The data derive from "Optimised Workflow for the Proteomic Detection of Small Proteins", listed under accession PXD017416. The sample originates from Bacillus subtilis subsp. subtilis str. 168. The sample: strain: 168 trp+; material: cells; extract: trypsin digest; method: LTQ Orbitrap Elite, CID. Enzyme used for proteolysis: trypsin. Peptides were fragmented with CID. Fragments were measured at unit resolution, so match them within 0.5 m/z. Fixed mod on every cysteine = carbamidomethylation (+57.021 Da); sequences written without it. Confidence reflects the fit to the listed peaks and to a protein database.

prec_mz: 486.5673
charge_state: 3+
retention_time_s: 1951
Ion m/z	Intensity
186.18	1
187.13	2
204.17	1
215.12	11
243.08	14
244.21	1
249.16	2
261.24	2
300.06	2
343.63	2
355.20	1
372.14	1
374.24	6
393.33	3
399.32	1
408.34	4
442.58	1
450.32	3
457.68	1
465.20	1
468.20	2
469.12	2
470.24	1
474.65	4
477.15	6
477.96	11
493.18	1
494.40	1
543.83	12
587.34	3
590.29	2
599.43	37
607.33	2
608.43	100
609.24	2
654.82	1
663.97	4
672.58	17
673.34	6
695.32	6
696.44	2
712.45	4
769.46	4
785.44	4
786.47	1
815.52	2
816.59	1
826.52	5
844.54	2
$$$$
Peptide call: LEEDGVEVHTSSR - 99%
PTMs: none; Chemical formula: C59H96N18O25; Calculated monoisotopic mass: 1456.6794 Da; Intensity explained: 55%; Backbone bonds with an ion: 7 of 12; Protein match: Dihydrolipoyl dehydrogenase (acoL, O34324); Position in protein: 221-233
Ions assigned:
* 215.12 = a2
* 243.08 = b2
* 343.63 = y6^2
* 408.34 = y7^2
* 450.32 = y4
* 543.83 = y10^2
* 587.34 = y5
* 608.43 = y11^2
* 672.58 = y12^2
* 815.52 = y7
* 816.59 = y7+i